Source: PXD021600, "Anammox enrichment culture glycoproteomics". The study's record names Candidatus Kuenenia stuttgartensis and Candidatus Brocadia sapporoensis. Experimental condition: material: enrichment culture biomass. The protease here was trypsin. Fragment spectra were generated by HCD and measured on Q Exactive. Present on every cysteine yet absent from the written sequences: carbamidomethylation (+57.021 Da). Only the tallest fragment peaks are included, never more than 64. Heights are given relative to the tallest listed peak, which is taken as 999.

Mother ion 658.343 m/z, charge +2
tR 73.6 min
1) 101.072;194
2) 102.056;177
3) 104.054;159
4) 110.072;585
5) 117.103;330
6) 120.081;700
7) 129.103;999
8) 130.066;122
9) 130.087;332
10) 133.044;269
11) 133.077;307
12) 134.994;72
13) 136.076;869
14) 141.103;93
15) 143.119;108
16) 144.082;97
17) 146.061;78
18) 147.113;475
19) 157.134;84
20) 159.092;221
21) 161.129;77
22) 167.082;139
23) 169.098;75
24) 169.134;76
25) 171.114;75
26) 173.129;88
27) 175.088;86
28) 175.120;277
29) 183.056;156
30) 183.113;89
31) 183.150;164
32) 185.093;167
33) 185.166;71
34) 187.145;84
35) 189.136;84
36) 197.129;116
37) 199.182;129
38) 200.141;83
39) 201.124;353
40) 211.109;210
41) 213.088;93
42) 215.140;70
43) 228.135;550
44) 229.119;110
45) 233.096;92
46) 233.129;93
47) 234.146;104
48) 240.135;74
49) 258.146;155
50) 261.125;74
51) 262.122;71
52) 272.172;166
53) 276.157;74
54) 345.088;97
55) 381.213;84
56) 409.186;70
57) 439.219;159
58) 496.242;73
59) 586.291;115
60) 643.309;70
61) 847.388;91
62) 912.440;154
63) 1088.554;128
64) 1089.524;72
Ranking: {"VQIQNFFYEK": "99%"}
Mods: none | Molecular formula: C63H90N14O17 | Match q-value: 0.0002 | Measured neutral mass: 1314.671 Da | Order not shown by the fragments: V1-Q2, I3-Q4, N5-F6
Annotated peaks:
1) 101.072;194 [immonium Q]
2) 102.056;177 [immonium E]
3) 104.054;159 [n/a]
4) 110.072;585 [n/a]
5) 117.103;330 [n/a]
6) 120.081;700 [immonium F]
7) 129.103;999 [y1-H2O]
8) 130.066;122 [n/a]
9) 130.087;332 [y1-NH3]
10) 133.044;269 [n/a]
11) 133.077;307 [n/a]
12) 134.994;72 [n/a]
13) 136.076;869 [immonium Y]
14) 141.103;93 [n/a]
15) 143.119;108 [n/a]
16) 144.082;97 [n/a]
17) 146.061;78 [n/a]
18) 147.113;475 [y1]
19) 157.134;84 [n/a]
20) 159.092;221 [n/a]
21) 161.129;77 [n/a]
22) 167.082;139 [n/a]
23) 169.098;75 [n/a]
24) 169.134;76 [n/a]
25) 171.114;75 [n/a]
26) 173.129;88 [n/a]
27) 175.088;86 [n/a]
28) 175.120;277 [n/a]
29) 183.056;156 [n/a]
30) 183.113;89 [n/a]
31) 183.150;164 [n/a]
32) 185.093;167 [n/a]
33) 185.166;71 [n/a]
34) 187.145;84 [n/a]
35) 189.136;84 [n/a]
36) 197.129;116 [n/a]
37) 199.182;129 [n/a]
38) 200.141;83 [a2]
39) 201.124;353 [n/a]
40) 211.109;210 [b2-NH3]
41) 213.088;93 [n/a]
42) 215.140;70 [n/a]
43) 228.135;550 [b2]
44) 229.119;110 [n/a]
45) 233.096;92 [n/a]
46) 233.129;93 [n/a]
47) 234.146;104 [n/a]
48) 240.135;74 [n/a]
49) 258.146;155 [y2-H2O]
50) 261.125;74 [n/a]
51) 262.122;71 [n/a]
52) 272.172;166 [n/a]
53) 276.157;74 [y2]
54) 345.088;97 [n/a]
55) 381.213;84 [n/a]
56) 409.186;70 [internal-NFF]
57) 439.219;159 [y3]
58) 496.242;73 [n/a]
59) 586.291;115 [y4]
60) 643.309;70 [n/a]
61) 847.388;91 [y6]
62) 912.440;154 [n/a]
63) 1088.554;128 [y8]
64) 1089.524;72 [n/a]